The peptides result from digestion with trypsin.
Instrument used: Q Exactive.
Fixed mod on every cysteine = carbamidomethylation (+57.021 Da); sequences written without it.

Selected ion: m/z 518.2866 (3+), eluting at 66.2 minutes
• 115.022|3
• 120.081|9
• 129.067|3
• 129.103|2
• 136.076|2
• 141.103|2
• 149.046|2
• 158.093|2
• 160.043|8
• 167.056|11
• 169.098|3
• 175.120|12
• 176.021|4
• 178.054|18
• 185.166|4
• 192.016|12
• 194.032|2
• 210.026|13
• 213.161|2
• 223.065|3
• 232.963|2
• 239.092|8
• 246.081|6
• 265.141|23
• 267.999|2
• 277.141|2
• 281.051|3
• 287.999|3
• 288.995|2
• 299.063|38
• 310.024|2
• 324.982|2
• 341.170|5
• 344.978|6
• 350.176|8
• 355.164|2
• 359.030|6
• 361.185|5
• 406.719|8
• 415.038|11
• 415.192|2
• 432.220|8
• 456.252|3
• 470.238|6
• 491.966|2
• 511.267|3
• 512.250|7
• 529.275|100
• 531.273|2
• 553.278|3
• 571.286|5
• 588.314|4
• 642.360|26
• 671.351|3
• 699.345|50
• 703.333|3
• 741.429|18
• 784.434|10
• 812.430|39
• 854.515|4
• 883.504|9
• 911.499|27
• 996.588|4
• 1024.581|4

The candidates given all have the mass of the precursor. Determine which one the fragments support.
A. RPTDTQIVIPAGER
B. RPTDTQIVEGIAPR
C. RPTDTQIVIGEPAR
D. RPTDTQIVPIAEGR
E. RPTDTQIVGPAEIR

Answer: A
Matches (b and y ions) = 17 for A, 12 for B, 15 for C, 14 for D and 12 for E.

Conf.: 0.99
Marked peaks: [(129.07, "AG internal"), (141.10, "PA-CO internal"), (158.09, "y1-NH3"), (169.10, "PA internal"), (175.12, "y1"), (185.17, "IV-CO internal"), (213.16, "IV internal"), (265.14, "y5(2+)"), (277.14, "b5-H2O(2+)"), (341.17, "b6-H2O(2+)"), (350.18, "b6(2+)"), (355.16, "PAGE internal"), (361.19, "y3"), (406.72, "b7(2+)"), (415.19, "y4-NH3"), (432.22, "y4"), (456.25, "b8(2+)"), (470.24, "b4"), (511.27, "y5-H2O"), (512.25, "y5-NH3"), (529.28, "y5"), (553.28, "b5-H2O"), (571.29, "b5"), (642.36, "y6"), (671.35, "a6"), (699.35, "b6"), (741.43, "y7"), (784.43, "a7"), (812.43, "b7"), (854.52, "y8"), (883.50, "a8"), (911.50, "b8"), (996.59, "a9"), (1024.58, "b9")]